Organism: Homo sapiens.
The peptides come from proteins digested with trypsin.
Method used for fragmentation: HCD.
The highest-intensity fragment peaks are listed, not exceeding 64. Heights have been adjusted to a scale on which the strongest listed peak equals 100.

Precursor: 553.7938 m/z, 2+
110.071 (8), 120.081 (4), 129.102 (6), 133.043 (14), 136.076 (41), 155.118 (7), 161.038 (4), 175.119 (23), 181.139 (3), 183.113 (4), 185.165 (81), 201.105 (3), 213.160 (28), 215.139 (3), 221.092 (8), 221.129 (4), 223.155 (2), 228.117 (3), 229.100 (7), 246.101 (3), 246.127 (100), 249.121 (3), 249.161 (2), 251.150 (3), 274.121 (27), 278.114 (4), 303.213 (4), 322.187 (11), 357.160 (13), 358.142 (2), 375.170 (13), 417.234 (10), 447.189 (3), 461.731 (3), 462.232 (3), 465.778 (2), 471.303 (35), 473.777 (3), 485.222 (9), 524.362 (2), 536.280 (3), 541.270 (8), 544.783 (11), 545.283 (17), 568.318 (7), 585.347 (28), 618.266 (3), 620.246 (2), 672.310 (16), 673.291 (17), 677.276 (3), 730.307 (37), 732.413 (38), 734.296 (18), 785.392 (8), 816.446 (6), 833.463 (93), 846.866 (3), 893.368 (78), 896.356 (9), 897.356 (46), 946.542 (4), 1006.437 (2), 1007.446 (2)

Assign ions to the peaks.
ion	m/z
imm. F	120.081
a1	133.043
y1	175.119
LT internal	215.139
TF-CO internal	221.129
a2	246.127
TF internal	249.121
b2	274.121
y2	303.213
b3-H2O	357.160
b3	375.170
y7²⁺	417.234
y4	471.303
y8²⁺	473.777
precursor-H2O²⁺	544.783
precursor-NH3²⁺	545.283
y5-NH3	568.318
y5	585.347
b5-H2O	618.266
y6	732.413
y7	833.463
y8	946.542

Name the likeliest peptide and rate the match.
C[Carbamidomethyl]LTFNPAKR (prob. 99%)

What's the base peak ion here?
The ion a2 accounts for m/z 246.127: the first 2 residues (CL), charge 1+, minus CO.

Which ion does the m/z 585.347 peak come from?
At m/z 585.347: y5, corresponding to the last 5 residues (NPAKR), charge 1+.

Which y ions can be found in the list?
y1, y2, y4, y5, y6, y7 and y8.